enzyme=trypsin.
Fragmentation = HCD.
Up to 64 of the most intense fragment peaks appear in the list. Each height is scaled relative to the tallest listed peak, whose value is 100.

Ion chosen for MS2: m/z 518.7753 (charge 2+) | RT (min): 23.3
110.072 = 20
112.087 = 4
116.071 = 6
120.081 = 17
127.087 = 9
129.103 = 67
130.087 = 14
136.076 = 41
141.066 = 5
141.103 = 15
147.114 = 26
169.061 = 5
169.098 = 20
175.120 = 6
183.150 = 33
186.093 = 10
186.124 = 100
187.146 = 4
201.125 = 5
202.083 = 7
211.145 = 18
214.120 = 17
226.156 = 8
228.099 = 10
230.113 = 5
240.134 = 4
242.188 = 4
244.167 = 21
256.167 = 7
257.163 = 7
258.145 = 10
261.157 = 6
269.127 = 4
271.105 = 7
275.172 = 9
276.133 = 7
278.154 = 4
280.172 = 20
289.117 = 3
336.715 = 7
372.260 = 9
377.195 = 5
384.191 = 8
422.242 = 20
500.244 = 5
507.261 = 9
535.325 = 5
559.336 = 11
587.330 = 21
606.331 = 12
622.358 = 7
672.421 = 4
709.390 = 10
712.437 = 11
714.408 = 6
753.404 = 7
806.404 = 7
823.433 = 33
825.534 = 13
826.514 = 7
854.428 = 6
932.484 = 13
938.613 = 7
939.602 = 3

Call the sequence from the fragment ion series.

The precursor m/z of 518.7753 at charge 2+ translates to a neutral mass of 1035.536 Da.

y ions: C-terminus first, starting mass water plus a proton (19.018):
y1 147.114: +128.096 = K
y2 275.172: +128.058 = Q
y3 422.242: +147.070 = F
y4 535.325: +113.083 = L/I
y5 622.358: +87.033 = S
y6 709.390: +87.032 = S
y7 823.433: +114.043 = N
Intact peptide (MH+) less the final y ion: 213.11 = perhaps G + R, or N + V (order unknown)

What the steps support is [213.11 Da]NSSLFQK; they leave the rest open. Read L as L or I.

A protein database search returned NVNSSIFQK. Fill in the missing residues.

The gap of 213.11 is NV, calculated 213.111.
Calculated mass 1035.535 Da; observed 1035.536 Da.

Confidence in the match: 99%
What each peak is: 147.114 [y1 +K], 275.172 [y2 +Q], 422.242 [y3 +F], 535.325 [y4 +I], 622.358 [y5 +S], 709.390 [y6 +S], 823.433 [y7 +N], 214.120 [b2 +NV], 129.103 [y1-H2O], 130.087 [y1-NH3], 257.163 [y2-H2O], 258.145 [y2-NH3], 806.404 [y7-NH3], 186.124 [a2], 271.105 [internal NSS-H2O], 289.117 [internal NSS], 120.081 [F immonium]